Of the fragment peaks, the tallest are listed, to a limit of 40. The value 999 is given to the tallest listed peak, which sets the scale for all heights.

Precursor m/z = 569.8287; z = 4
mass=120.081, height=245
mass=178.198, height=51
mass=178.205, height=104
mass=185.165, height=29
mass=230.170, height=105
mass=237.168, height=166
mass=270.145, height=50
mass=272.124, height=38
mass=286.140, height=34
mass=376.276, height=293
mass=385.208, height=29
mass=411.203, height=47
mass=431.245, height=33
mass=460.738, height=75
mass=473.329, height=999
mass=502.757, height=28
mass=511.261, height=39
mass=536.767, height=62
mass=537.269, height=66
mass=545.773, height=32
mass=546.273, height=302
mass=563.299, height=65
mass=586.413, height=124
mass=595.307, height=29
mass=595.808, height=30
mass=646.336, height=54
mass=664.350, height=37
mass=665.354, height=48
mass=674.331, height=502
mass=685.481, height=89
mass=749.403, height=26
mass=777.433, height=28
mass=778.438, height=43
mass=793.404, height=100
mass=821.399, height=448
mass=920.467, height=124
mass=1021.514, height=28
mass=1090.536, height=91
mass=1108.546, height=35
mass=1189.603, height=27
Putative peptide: [TMT6plex]-NSDQFVTSVLDGVVLPK[TMT6plex] (0.99)
Mods: a TMT 6/10/11-plex tag on the N-terminus and a TMT 6/10/11-plex tag on K17; Molecular formula: C97[13C]8H172N22[15N]2O31; Monoisotopic mass: 2275.2829 Da; Explained intensity: 81%; Bonds covered: 11 of 16; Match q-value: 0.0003; Source protein: Carboxylesterase 1F (Ces1f, Q91WU0); Protein positions: 313-329; Taxon: Mus musculus; Measured neutral mass: 2275.286 Da
Annotation: y2 = 473.329, b4 = 674.331, b5 = 821.399, b3 = 546.273, y1 = 376.276, immonium F = 120.081, y2++ = 237.168, y3 = 586.413, b6 = 920.467, intact tag = 230.170, a5 = 793.404, b8-H2O = 1090.536, y4 = 685.481, a4 = 646.336, internal-DGV = 272.124, b8 = 1108.546, internal-LDG = 286.140, b2 = 431.245, internal-VLDG = 385.208, b7 = 1021.514, b9-H2O = 1189.603

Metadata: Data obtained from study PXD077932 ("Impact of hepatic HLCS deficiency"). The sample comes from Mus musculus. Proteins were digested with trypsin. Run on Orbitrap Fusion Lumos, fragmented with HCD.